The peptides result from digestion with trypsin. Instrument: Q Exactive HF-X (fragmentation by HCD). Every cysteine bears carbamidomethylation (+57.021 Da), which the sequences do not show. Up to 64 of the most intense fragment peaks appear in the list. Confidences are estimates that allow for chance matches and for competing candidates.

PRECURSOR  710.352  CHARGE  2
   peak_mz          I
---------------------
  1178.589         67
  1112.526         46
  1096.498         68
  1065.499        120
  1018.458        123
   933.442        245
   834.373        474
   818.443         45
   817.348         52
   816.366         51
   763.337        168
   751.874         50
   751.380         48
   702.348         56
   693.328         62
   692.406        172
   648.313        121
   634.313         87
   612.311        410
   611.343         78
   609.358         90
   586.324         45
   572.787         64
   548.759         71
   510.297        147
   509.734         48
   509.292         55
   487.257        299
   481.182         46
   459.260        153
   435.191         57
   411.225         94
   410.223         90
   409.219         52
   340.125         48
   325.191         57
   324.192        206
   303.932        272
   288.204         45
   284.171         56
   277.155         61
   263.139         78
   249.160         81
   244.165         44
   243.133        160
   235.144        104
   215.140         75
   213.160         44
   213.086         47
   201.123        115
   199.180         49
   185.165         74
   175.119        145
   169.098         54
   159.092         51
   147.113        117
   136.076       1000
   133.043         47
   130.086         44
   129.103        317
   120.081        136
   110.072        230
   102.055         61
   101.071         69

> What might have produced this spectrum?
[-17.0265]-QVLYVADSYNHK
Probability: 0.99
Other candidates: none found

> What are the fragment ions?
101.071: Q immonium; 110.072: H immonium; 129.103: y1-18; 130.086: y1-17; 136.076: Y immonium; 147.113: y1; 185.165: int(VL-28); 213.160: int(VL); 235.144: int(YV-28); 249.160: int(LY-28); 263.139: int(YV); 277.155: int(LY); 284.171: y2; 324.192: b3; 459.260: a4; 487.257: b4; 548.759: y9^2+; 586.324: b5; 648.313: y5; 763.337: y6; 816.366: y7-18; 817.348: y7-17; 834.373: y7; 933.442: y8; 1096.498: y9

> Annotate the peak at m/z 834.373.
What appears at m/z 834.373 is y7, namely the last 7 residues (ADSYNHK), charge 1+.

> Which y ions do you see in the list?
y1, y2, y5, y6, y7, y8 and y9.